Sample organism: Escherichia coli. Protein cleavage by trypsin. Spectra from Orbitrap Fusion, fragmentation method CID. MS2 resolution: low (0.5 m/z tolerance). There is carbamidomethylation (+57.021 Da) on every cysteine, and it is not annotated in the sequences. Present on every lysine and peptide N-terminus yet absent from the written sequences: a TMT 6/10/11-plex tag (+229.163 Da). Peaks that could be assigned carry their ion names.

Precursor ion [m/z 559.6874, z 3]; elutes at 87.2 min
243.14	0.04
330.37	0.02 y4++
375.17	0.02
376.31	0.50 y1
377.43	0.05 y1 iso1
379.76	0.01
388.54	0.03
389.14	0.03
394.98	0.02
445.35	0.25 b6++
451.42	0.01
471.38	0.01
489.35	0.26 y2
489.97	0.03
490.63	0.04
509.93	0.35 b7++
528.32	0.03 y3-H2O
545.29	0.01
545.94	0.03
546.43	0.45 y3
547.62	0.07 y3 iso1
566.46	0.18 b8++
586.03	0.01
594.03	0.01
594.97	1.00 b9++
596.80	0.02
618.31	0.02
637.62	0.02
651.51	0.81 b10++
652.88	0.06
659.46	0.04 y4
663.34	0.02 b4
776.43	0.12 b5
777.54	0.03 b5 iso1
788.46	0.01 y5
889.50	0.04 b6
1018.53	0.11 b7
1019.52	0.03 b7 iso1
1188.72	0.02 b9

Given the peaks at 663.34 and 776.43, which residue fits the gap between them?
A residue mass of 113.08, that of leucine or isoleucine (L/I), matches the observed gap of 113.09.

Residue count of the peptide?
Its length is 11 residues.

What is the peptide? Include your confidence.
FANTLLELGIK
Est. probability: 99%

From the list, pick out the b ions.
b4, b5, b6, b7, b8, b9 and b10.